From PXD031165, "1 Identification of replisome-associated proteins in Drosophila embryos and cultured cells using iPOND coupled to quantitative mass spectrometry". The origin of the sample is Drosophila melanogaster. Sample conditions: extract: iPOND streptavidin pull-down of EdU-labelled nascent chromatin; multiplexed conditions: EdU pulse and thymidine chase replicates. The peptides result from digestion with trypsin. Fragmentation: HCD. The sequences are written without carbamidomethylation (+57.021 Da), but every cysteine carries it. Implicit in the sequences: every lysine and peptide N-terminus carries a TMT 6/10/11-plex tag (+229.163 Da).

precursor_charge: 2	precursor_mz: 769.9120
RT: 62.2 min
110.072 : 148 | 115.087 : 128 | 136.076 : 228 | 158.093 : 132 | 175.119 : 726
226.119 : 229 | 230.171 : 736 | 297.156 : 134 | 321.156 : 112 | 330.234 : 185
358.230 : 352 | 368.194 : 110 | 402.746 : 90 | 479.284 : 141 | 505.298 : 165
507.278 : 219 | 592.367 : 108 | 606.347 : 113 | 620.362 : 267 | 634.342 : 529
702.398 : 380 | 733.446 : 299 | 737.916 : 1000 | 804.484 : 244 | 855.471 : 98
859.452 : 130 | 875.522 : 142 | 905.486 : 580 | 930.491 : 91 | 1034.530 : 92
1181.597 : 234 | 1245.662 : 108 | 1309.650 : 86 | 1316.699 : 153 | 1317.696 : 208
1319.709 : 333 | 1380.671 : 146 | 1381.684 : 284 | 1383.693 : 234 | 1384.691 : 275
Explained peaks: y1 = 175.119, y8 = 905.486, y9 = 1034.530, y10 = 1181.597, b1 = 358.230, b2 = 505.298, b3 = 634.342, b5 = 859.452, b6 = 930.491, y1-17 = 158.093, y2-17 = 321.156, a1 = 330.234, a3 = 606.347, int(PQA) = 297.156, int(PQAA) = 368.194, Y immonium = 136.076, whole tag = 230.171
Proposed peptide: QFEPQAASLYR
Estimated probability: 0.99
Modifications: only the fixed ones; Chemical formula: C67[13C]4H108N17[15N]O20; Mass error: +0.2 ppm; Share of listed intensity explained: 47%; Backbone bonds with an ion: 6 of 10; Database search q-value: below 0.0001; Precursor neutral mass: 1537.809 Da; Residues the ladder does not order: P4-Q5, A7-Y10